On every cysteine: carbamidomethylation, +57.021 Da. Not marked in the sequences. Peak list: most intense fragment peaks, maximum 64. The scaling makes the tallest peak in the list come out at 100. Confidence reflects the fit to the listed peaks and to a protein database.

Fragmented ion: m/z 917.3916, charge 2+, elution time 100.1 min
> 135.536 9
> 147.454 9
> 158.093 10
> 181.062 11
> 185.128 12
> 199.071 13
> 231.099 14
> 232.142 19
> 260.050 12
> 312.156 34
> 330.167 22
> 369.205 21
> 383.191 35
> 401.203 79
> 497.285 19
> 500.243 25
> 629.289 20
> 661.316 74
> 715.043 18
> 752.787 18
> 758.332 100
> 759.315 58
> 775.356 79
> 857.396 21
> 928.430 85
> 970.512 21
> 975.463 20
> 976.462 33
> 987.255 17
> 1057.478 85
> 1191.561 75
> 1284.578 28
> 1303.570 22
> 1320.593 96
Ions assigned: 232.142 is y(2) +GR, 369.205 is y(3) +H, 500.243 is y(4) +M, 629.289 is y(5) +E, 758.332 is y(6) +E, 857.396 is y(7) +V, 928.430 is y(8) +A, 1057.478 is y(9) +E, 158.093 is y(1)-NH3, 759.315 is b(7)-H2O
Interpretation: EDASM(ox)NLEAVEEMHGR (almost certain, 99%)
PTMs: oxidation on M5
Chemical formula: C72H116N22O30S2
Calculated monoisotopic mass: 1832.7669 Da
Precursor mass error: +0.9 ppm
Intensity explained: 37%
Cleavages seen: 8 of 15
Protein: Urease accessory protein UreG (ureG, Q09066)
Residues: 73-88
Observed mass: 1832.769 Da
Order not fixed by the main ion series: E1-L7, G15-R16
Probable second peptide in the scan: ESIAIESESINPESSNK, 2+, precursor 917.44. Ions: 330.167 is b(3), 401.203 is b(4), 661.316 is y(6), 1191.561 is y(11), 1320.593 is y(12)

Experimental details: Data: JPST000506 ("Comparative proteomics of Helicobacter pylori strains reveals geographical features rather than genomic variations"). Sample details: organism: Helicobacter pylori. Protein cleavage by trypsin.